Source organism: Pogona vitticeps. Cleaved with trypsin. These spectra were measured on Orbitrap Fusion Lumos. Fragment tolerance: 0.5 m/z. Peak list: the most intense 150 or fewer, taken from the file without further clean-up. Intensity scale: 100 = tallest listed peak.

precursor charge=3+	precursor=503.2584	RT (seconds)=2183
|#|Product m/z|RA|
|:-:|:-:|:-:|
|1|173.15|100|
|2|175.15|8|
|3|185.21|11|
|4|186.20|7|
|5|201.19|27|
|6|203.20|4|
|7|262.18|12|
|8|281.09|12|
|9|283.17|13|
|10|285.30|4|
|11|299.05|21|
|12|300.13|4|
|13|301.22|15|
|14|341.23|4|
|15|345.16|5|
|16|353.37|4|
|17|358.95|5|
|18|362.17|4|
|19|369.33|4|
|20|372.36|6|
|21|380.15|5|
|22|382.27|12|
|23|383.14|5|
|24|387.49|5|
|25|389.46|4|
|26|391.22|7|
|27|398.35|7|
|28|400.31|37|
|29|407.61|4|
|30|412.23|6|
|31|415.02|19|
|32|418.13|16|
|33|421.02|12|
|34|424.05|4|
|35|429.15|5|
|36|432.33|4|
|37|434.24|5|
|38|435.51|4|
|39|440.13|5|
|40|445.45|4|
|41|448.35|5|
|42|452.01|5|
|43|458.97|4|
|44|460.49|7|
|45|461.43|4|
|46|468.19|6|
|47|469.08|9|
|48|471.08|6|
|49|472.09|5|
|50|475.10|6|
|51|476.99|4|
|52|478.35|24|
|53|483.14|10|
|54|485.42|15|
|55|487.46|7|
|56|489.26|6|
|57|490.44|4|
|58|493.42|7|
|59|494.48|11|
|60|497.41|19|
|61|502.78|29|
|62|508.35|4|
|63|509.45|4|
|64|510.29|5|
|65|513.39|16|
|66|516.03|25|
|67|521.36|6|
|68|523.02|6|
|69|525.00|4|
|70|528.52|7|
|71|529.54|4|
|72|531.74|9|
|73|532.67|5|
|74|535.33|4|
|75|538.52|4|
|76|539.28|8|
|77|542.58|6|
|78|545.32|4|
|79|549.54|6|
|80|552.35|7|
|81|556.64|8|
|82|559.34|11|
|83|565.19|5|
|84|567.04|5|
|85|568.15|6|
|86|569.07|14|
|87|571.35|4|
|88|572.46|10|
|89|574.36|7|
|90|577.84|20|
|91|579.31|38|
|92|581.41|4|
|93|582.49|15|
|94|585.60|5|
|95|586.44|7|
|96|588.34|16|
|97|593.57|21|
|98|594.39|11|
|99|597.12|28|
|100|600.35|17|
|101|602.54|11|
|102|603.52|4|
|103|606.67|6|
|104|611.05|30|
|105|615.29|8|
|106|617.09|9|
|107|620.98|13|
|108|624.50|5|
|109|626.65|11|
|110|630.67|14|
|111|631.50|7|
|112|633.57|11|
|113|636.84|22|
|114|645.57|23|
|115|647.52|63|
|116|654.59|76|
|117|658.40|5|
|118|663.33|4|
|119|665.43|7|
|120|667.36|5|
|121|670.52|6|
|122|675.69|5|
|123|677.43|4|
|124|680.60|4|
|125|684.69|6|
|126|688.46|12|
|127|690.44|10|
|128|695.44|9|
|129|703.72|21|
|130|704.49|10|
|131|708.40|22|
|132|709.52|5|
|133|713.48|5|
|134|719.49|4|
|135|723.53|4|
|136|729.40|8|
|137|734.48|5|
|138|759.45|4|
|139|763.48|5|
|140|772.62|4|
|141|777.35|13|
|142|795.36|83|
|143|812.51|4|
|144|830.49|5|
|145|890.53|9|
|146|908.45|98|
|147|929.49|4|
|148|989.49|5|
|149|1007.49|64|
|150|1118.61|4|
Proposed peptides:
1. TVDGKVISETSESR (99%)
Molecular formula: C61H106N18O26
Calculated mass: 1506.7526 Da
Precursor error: +0.5 ppm
Explained intensity: 38%
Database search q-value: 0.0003
Protein match: Keratin, type I cytoskeletal 18 (KRT18, A0A6J0SL64)
Residues the ladder does not order: T1-V2, G4-K5
Peak identities: a2 173.15 | y1 175.15 | b2 201.19 | y2 262.18 | y3 391.22 | y4 478.35 | precursor-H2O+++ 497.41 | b10++ 516.03 | b11++ or y10-H2O++ 559.34 | y5 579.31 | y11++ 597.12 | b6 600.35 | y12++ 654.59 | y6 708.40 | y6 13C 709.52 | b7 713.48 | y7-H2O 777.35 | y7 795.36 | y8 908.45 | b9 929.49 | y9 1007.49